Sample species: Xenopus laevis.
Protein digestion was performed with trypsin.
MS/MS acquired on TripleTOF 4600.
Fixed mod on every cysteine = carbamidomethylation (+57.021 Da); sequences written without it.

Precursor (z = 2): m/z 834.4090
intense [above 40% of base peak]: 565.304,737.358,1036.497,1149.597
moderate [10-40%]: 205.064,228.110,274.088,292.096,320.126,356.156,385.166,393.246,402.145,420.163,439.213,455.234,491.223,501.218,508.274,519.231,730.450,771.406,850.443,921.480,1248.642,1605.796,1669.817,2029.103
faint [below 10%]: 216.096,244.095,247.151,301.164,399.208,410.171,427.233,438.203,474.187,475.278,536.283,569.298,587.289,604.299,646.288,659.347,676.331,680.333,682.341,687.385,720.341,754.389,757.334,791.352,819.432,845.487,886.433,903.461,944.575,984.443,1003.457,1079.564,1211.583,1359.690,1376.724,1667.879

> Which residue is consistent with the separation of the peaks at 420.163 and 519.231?
The observed gap, 99.068, agrees with the residue mass of valine (V), 99.068.

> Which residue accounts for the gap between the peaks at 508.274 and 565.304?
Gap of 57.030 observed, consistent with residue mass 57.021 for glycine (G).

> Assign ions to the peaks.
mz,ion
393.246,y3 +FVK
508.274,y4 +D
565.304,y5 +G
680.333,y6 +D
737.358,y7 +G
850.443,y8 +L
921.480,y9 +A
1036.497,y10 +D
1149.597,y11 +L
1248.642,y12 +V
1376.724,y13 +Q
205.064,b2 +M[Oxidation]G
292.096,b3 +S
420.163,b4 +Q
519.231,b5 +V
720.341,y7-NH3
903.461,y9-H2O
1359.690,y13-NH3
274.088,b3-H2O
402.145,b4-H2O
501.218,b5-H2O
320.126,internal-GDF

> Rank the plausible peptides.
* M[Oxidation]GSQVLDALGDGDFVK [secure]